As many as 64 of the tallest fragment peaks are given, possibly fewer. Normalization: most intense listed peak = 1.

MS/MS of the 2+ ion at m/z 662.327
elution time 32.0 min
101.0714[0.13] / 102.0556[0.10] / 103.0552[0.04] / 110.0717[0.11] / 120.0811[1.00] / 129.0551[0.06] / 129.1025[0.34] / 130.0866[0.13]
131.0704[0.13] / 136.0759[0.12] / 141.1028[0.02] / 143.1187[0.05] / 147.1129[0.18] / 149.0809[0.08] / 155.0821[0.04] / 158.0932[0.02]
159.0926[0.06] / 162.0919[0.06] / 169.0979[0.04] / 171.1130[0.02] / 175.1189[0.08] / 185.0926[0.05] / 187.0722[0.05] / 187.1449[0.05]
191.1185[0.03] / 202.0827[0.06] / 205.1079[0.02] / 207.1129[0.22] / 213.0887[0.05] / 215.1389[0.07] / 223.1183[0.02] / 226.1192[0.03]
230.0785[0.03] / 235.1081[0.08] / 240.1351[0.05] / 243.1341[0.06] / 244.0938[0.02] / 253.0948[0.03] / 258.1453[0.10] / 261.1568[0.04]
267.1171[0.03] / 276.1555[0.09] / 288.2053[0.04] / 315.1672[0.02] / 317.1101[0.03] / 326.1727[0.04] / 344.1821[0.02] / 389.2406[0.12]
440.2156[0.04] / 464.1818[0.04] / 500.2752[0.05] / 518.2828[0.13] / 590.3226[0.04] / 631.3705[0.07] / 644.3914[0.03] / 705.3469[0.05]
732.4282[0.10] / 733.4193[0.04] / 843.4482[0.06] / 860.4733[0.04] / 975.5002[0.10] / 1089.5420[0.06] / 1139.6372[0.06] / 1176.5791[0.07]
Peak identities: immonium F (120.0811) | y_1-H2O+ (129.1025) | a_2+ (207.1129) | y_1+ (147.1129) | y_1-NH3+ (130.0866) | immonium Q (101.0714) | y_4+ (518.2828) | y_3+ (389.2406) | y_8+ (975.5002) | immonium E (102.0556) | y_2-H2O+ (258.1453) | y_2+ (276.1555) | b_2+ (235.1081) | y_10+ (1176.5791) | y_5+ (631.3705) | int(TI) (215.1389) | y_7-NH3+ (843.4482) | int(IE) (243.1341) | y_9+ (1089.5420) | int(SN) (202.0827) | int(TI-CO) (187.1449) | y_4-H2O+ (500.2752) | int(TIE-H2O) (326.1727) | y_7+ (860.4733) | b_4+ (464.1818) | int(ND) (230.0785) | int(SND) (317.1101) | int(DQ) (244.0938) | int(TIE) (344.1821)
Leading candidate: FSNDQTIELEK (99%)
PTMs: none
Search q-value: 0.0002
Protein: Hematopoietically-expressed homeobox protein HHEX (HHEX, Q03014)
Residues: 144-154
Residues the ladder does not order: Q5-T6

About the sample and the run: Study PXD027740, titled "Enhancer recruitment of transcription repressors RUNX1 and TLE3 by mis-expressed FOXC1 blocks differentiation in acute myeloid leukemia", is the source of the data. The analysed material came from Homo sapiens. Sample details: strain: Fujioka; material: cultured cells, crosslinked nuclear lysate; clinical group: acute myeloid leukemia; treatment: FOXC1 antibody pull-down; extract: RIME immunoprecipitate. Enzyme: trypsin. These are HCD spectra acquired on Q Exactive.